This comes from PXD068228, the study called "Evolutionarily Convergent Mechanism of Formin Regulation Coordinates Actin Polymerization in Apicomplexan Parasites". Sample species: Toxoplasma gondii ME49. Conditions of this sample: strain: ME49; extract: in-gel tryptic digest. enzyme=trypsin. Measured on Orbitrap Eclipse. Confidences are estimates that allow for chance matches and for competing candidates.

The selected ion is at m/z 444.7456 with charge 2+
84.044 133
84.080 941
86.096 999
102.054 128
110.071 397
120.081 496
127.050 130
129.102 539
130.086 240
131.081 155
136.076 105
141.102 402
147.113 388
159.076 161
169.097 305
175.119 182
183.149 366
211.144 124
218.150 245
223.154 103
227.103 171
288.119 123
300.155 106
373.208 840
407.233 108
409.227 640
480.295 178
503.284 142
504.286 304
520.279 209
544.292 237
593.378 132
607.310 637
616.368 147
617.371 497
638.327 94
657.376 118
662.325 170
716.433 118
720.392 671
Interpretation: APLSFPEK
Match probability: 0.99
Competing matches: n/a
Modifications: none | Chemical formula: C42H65N9O12 | Theoretical neutral mass: 887.4753 Da | Mass error: +1.5 ppm | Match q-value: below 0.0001 | Protein match: Uncharacterized protein (TGME49_233890, S8GJS5) | Location: 556-563 | Protein's organism: Toxoplasma gondii | Precursor neutral mass: 887.477 Da | Order not shown by the fragments: P6-E7
Explained peaks:
84.044 133 Imm-E-H2O
84.080 941 Imm-K-NH3
86.096 999 Imm-L/I
102.054 128 Imm-E
110.071 397 unassigned
120.081 496 Imm-F
127.050 130 unassigned
129.102 539 y1-H2O
130.086 240 y1-NH3
131.081 155 unassigned
136.076 105 unassigned
141.102 402 a2
147.113 388 y1
159.076 161 unassigned
169.097 305 b2
175.119 182 unassigned
183.149 366 internal-PL-CO
211.144 124 internal-PL
218.150 245 unassigned
223.154 103 unassigned
227.103 171 internal-PE
288.119 123 unassigned
300.155 106 unassigned
373.208 840 y3
407.233 108 unassigned
409.227 640 y7++
480.295 178 unassigned
503.284 142 unassigned
504.286 304 unassigned
520.279 209 y4
544.292 237 unassigned
593.378 132 unassigned
607.310 637 y5
616.368 147 unassigned
617.371 497 unassigned
638.327 94 unassigned
657.376 118 unassigned
662.325 170 unassigned
716.433 118 unassigned
720.392 671 y6